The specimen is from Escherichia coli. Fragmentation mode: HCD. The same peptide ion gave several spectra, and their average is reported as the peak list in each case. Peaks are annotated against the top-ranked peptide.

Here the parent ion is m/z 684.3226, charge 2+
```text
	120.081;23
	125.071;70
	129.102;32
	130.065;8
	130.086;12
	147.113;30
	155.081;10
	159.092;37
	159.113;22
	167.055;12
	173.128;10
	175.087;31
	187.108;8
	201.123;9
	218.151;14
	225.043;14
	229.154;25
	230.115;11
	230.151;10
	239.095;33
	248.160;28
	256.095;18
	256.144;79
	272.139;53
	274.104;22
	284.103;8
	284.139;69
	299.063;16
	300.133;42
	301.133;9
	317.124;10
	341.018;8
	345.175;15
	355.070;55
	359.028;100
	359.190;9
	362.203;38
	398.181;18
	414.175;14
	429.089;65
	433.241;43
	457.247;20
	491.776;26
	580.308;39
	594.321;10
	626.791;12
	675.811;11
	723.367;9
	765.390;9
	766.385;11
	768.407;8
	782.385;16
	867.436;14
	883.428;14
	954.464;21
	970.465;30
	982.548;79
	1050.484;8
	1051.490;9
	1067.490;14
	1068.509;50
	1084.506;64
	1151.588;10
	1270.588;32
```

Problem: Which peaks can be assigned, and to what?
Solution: 147.113 -> y1 +K, 248.160 -> y2 +T, 362.203 -> y3 +N, 433.241 -> y4 +A, 580.308 -> y5 +F, 766.385 -> y6 +W, 867.436 -> y7 +T, 970.465 -> y8 +S(ox), 1084.506 -> y9 +N, 1270.588 -> y10 +W, 284.139 -> b2 +PW, 398.181 -> b3 +N, 129.102 -> y1-H2O, 130.086 -> y1-NH3, 230.151 -> y2-H2O, 345.175 -> y3-NH3, 626.791 -> y10-H2O²⁺, 256.144 -> a2, 675.811 -> p-NH3²⁺, 120.081 -> imm. F, 159.092 -> imm. W

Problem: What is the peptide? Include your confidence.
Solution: PWNS(ox)TWFANTK
Posterior probability: 99%

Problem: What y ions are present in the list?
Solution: y1, y2, y3, y4, y5, y6, y7, y8, y9 and y10.

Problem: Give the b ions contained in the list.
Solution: b2 and b3.